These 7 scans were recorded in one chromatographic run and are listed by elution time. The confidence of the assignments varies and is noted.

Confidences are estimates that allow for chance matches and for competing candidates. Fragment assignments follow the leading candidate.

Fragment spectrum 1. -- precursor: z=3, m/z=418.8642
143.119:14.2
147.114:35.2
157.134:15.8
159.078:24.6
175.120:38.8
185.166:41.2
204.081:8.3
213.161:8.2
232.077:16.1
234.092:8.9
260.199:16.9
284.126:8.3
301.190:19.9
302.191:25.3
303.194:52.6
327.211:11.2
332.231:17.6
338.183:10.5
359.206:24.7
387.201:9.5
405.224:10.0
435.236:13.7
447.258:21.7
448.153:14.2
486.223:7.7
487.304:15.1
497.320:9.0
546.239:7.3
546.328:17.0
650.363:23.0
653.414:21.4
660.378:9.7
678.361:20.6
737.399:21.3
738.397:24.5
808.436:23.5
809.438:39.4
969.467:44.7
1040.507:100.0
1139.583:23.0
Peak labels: 147.114 [y1]; 332.231 [y2]; 447.258 [y3]; 546.328 [y4]; 660.378 [y5]; 448.153 [b4]; 234.092 [a2]
Peptide: C(cam)TEGFNVDK(cam)K
Certainty: low, 40%

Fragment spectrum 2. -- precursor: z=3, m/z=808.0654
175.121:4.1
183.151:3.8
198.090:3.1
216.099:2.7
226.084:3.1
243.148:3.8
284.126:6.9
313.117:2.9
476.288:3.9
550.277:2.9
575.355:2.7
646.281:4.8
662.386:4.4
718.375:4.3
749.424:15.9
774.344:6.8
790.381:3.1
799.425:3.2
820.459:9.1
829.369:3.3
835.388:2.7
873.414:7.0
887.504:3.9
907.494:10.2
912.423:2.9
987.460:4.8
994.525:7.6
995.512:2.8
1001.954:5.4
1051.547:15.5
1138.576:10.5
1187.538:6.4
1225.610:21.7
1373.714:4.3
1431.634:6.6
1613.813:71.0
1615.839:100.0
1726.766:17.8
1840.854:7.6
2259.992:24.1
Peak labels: 175.121 [y1]; 476.288 [y4]; 575.355 [y5]; 662.386 [y6]; 749.424 [y7]; 820.459 [y8]; 907.494 [y9]; 994.525 [y10]; 1051.547 [y11]; 1138.576 [y12]; 1225.610 [y13]; 718.375 [y15^2]; 216.099 [b2]; 646.281 [b8]; 774.344 [b9]; 873.414 [b10]; 987.460 [b12]; 198.090 [b2-H2O]; 912.423 [b11-H2O]
Peptide: (cam)-ASASGSGAQVGGPISSGSSASSVTVTR
Certainty: medium, 70%

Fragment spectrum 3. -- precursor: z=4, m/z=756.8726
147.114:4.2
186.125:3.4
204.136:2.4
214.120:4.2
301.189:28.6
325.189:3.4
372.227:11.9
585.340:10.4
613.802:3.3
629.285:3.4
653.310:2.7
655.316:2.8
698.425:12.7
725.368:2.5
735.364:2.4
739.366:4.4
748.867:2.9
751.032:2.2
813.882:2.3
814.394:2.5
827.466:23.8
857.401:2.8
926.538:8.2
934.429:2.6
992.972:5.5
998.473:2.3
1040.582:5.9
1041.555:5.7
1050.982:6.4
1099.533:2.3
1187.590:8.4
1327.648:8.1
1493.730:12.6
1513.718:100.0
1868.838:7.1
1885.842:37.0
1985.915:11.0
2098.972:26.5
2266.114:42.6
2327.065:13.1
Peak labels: 147.114 [y1]; 204.136 [y2]; 301.189 [y3]; 372.227 [y4]; 585.340 [y6]; 698.425 [y7]; 827.466 [y8]; 926.538 [y9]; 1040.582 [y10]; 613.802 [b10^2]; 1327.648 [b11]; 813.882 [b14^2]; 857.401 [b15^2]; 1885.842 [b17]; 629.285 [b17^3]; 992.972 [b18^2]; 2098.972 [b19]; 1099.533 [b20^2]; 2327.065 [b21]; 186.125 [y2-H2O]; 655.316 [b11-H2O^2]; 1868.838 [b17-NH3]; 934.429 [b17-H2O^2]; 214.120 [VN internal]; 325.189 [VAPG internal]
Peptide: KN(deam)HKEEMSQLTGQNSGDVNVEINVAPGK
Certainty: medium, 65%
Close rivals: KNHKEEMSQ(deam)LTGQNSGDVNVEINVAPGK [very low, 25%]

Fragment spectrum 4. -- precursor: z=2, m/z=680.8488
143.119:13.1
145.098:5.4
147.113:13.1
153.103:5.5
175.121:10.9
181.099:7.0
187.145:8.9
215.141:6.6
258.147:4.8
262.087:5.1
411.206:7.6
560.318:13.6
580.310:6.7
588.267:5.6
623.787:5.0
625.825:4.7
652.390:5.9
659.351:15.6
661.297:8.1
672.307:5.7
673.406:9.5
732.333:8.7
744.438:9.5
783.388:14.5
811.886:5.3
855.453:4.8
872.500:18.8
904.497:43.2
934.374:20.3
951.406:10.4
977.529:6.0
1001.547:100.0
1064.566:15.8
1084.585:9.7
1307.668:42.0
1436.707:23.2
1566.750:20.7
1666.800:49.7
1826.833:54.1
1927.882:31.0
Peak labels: 147.113 [y1]; 580.310 [y5]; 904.497 [y8]; 1001.547 [y9]; 1084.585 [y10]; 258.147 [y2-NH3]
Peptide: EFT(-h2o)PPVQAAYQK
Certainty: very low, 35%
Close rivals: E(-h2o)FTPPVQAAYQK [very low, 5%]

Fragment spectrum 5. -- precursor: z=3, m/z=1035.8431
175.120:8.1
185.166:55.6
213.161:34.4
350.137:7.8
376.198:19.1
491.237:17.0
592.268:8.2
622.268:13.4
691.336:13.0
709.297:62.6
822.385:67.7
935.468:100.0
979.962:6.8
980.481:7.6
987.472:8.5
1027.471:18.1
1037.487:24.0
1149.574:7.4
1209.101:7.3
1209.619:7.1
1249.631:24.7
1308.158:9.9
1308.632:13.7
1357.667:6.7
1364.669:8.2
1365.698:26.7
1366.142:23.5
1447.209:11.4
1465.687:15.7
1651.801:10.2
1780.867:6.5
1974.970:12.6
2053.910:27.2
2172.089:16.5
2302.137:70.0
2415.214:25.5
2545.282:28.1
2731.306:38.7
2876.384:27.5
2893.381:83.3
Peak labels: 175.120 [y1]; 376.198 [y3]; 622.268 [y5]; 709.297 [y6]; 822.385 [y7]; 935.468 [y8]; 1249.631 [y11]; 1364.669 [y12]; 1465.687 [y13]; 1651.801 [y15]; 987.472 [y17^2]; 2302.137 [y20]; 2415.214 [y21]; 2893.381 [y25]; 1447.209 [y25^2]; 213.161 [b2]; 691.336 [b6]; 1308.158 [b23^2]; 1365.698 [b24^2]; 2876.384 [y25-NH3]; 185.166 [a2]; 350.137 [YDA internal]
Peptide: VLYDAEISQIH(cam)QSVTDTNVILSMDNSR
Certainty: medium, 70%

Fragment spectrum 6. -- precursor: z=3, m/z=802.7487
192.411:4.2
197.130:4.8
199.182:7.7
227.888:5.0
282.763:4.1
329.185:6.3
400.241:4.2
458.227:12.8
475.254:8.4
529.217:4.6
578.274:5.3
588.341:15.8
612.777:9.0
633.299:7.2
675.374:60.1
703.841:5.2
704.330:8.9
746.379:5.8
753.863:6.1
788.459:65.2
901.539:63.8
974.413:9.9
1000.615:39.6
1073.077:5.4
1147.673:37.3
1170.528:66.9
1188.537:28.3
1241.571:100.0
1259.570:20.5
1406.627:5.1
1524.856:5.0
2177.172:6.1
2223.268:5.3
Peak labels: 475.254 [y4]; 588.341 [y5]; 675.374 [y6]; 788.459 [y7]; 901.539 [y8]; 1000.615 [y9]; 1147.673 [y10]; 974.413 [b8]; 1188.537 [b10]; 1259.570 [b11]; 1406.627 [b12]; 329.185 [y3-H2O]; 458.227 [y4-NH3]; 1170.528 [b10-H2O]; 1241.571 [b11-H2O]
Peptide: (cam)-NNNEKDMALTAFVLISLQEAK
Certainty: very low, 25%
Close rivals: NNNEK(cam)DMALTAFVLISLQEAK [very low, 5%]

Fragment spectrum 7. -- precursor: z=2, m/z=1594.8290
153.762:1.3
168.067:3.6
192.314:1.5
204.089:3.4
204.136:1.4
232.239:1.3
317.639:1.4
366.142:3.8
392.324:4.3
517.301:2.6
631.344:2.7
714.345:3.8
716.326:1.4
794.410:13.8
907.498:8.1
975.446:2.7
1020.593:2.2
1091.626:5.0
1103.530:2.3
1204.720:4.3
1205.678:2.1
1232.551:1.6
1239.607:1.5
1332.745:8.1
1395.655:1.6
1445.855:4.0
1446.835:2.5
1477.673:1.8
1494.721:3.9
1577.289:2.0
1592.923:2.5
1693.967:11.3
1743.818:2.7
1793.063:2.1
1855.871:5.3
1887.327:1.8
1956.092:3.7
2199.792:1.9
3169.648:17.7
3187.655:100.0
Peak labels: 204.136 [y2]; 517.301 [y5]; 631.344 [y6]; 794.410 [y7]; 907.498 [y8]; 1020.593 [y9]; 1091.626 [y10]; 1204.720 [y11]; 1332.745 [y13]; 1445.855 [y14]; 1592.923 [y15]; 1693.967 [y16]; 1793.063 [y17]; 1956.092 [y18]; 714.345 [b6]; 975.446 [b8]; 1103.530 [b9]; 1232.551 [b10]; 1494.721 [b12]; 1855.871 [b15]; 1477.673 [b12-NH3]; 3187.655 [precursor]
Peptide: NKDQEVNFQEYVTFLGALALIYNEALKG with an M+1 precursor
Certainty: fairly high, 90%
Molecular formula: C146H223N35O45
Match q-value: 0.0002

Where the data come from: Derived from Homo sapiens. FFPE kidney sections; glomeruli laser-microdissected, heat-extracted in Tris/zwittergent, reduced (TCEP), alkylated, trypsin/LysC digested; nanoLC C18 80-min gradient, DDA on Orbitrap Exploris 480 or Q Exactive HF. Conditions of this sample: material: laser-microdissected glomeruli (FFPE kidney biopsy); clinical group: C3 glomerulonephritis. The digestion used trypsin.